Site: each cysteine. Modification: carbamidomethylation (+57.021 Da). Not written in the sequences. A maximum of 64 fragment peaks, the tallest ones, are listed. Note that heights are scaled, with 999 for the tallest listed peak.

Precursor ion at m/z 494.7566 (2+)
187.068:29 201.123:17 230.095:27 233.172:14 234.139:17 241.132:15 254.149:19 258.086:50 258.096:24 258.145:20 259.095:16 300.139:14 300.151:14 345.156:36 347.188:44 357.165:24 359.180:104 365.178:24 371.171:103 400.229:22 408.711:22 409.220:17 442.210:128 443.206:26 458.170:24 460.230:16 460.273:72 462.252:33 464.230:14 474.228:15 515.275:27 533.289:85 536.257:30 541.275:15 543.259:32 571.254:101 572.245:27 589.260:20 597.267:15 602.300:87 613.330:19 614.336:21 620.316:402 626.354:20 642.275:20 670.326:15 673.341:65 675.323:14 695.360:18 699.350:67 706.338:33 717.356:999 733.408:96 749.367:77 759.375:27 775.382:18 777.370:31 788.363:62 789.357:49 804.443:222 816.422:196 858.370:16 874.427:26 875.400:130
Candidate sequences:
1. ATVPCLAEK (almost certain)
Modified residues: only the fixed ones | Molecular formula: C42H73N11O14S | Share of listed intensity explained: 49% | Backbone bonds with an ion: 4 of 8 | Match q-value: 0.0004 | From protein: Interferon-induced GTP-binding protein Mx1 (MX1, P20591) | Neutral mass: 987.499 Da | Residues the ladder does not order: A1-T2, P4-C5, A7-K9
Marked peaks:
ion	m/z
int. TV	201.123
b_3-H2O	254.149
y_2-H2O	258.145
int. CLA	345.156
y_3	347.188
y_6^2	359.180
int. PCL	371.171
y_7^2	408.711
int. PCLA	442.210
y_4	460.273
int. PCLAE	571.254
y_5-H2O	602.300
y_6-H2O	699.350
y_6	717.356
y_7	816.422
Likely interfering peptide: GEALSALDSK/2 at m/z 495.76, with b_2 187.068, y_4 462.252, y_5 533.289, y_6 620.316, y_7 733.408, y_8 804.443

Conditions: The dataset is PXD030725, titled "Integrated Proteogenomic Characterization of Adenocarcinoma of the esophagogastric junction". In terms of species, the sample is from Homo sapiens. The digesting enzyme was trypsin. Instrument of acquisition: autoflex.